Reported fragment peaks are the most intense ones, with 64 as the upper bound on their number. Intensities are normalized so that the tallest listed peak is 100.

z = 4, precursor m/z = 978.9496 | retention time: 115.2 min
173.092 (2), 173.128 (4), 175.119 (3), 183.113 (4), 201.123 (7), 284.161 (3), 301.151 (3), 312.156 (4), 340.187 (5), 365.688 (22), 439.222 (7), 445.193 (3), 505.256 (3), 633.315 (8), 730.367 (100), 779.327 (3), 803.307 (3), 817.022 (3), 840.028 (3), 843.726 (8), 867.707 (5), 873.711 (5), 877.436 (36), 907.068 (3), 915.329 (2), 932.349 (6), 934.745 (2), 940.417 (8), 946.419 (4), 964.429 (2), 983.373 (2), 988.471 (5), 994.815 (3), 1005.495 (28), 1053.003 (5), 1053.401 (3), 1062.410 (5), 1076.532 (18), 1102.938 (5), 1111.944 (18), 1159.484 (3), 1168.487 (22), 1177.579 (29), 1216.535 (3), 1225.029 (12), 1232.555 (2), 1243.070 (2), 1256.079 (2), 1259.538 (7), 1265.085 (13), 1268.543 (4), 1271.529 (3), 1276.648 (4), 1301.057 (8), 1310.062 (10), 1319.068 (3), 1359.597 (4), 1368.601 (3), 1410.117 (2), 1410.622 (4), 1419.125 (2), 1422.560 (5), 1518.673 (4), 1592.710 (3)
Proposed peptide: VTEDENDEPIEIPSEDDGTVLLSTVTAQFPGAC[Carbamidomethyl]GLR with a calcium ion in place of two protons (+37.947 Da) (unlocalised) - 0.40
Measured neutral mass: 3911.769 Da
Fragment assignments:
173.092 2 internal TA
173.128 4 a2
175.119 3 y1
183.113 4 b2-18
201.123 7 b2
284.161 3 ?
301.151 3 internal TAQ
312.156 4 b3-18
340.187 5 internal EPI
365.688 22 y7^2
439.222 7 y8^2
445.193 3 b4
505.256 3 y4
633.315 8 y6
730.367 100 y7
779.327 3 ?
803.307 3 b7
817.022 3 ?
840.028 3 ?
843.726 8 ?
867.707 5 ?
873.711 5 ?
877.436 36 y8
907.068 3 ?
915.329 2 b8-17
932.349 6 b8
934.745 2 ?
940.417 8 ?
946.419 4 ?
964.429 2 ?
983.373 2 ?
988.471 5 y9-17
994.815 3 ?
1005.495 28 y9
1053.003 5 ?
1053.401 3 ?
1062.410 5 ?
1076.532 18 y10
1102.938 5 ?
1111.944 18 ?
1159.484 3 ?
1168.487 22 ?
1177.579 29 y11
1216.535 3 ?
1225.029 12 ?
1232.555 2 ?
1243.070 2 ?
1256.079 2 y24-18^2
1259.538 7 ?
1265.085 13 y24^2
1268.543 4 ?
1271.529 3 b11
1276.648 4 y12
1301.057 8 ?
1310.062 10 ?
1319.068 3 ?
1359.597 4 ?
1368.601 3 ?
1410.117 2 ?
1410.622 4 ?
1419.125 2 ?
1422.560 5 ?
1518.673 4 ?
1592.710 3 ?

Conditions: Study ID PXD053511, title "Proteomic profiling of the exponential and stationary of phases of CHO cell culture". This one is from Cricetulus griseus. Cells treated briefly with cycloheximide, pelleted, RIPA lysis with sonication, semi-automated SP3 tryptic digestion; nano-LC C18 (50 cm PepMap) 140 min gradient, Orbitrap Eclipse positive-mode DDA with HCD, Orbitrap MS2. The sample: strain: CHO-K1GS (non-antibody producing); material: cell pellet; medium: CD FortiCHO with 4 mM L-glutamine; treatment: cycloheximide before harvest; dose: 100 µg/ml for 5 min; time: 96 h (exponential phase). The peptides come from proteins digested with trypsin. How were the spectra acquired? On Orbitrap Eclipse, using HCD.